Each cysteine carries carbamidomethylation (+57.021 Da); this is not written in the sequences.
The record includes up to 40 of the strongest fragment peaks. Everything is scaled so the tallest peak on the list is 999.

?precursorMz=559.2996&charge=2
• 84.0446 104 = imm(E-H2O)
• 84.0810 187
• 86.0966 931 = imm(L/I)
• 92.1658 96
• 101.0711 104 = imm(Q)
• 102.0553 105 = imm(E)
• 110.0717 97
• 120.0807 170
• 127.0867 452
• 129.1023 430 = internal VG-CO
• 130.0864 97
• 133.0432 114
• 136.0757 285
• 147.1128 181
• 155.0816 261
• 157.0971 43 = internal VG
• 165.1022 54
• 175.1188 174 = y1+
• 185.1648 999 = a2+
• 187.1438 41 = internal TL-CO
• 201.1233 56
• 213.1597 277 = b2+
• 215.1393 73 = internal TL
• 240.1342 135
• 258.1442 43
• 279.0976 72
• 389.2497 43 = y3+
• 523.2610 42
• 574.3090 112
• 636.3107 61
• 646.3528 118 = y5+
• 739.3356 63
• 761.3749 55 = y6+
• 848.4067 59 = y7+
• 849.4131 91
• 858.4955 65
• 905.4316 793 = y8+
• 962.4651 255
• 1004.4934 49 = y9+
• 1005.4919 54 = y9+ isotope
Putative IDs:
- LVGSDQETLR [99%]
Modifications: none
Chemical formula: C46H80N14O18
Mass error: +6.4 ppm
Bond coverage: 7 of 9
Protein match: Mitochondrial adenyl nucleotide antiporter SLC25A25 (Slc25a25, A2ASZ8)
Species: Mus musculus
Observed mass: 1116.585 Da

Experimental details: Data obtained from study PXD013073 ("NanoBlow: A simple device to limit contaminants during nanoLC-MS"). The material is from Mus musculus. Sample details: material: brain tryptic digest; dose: 100 ng peptide injected. Cleavage enzyme: trypsin. Measured on Q Exactive (HCD).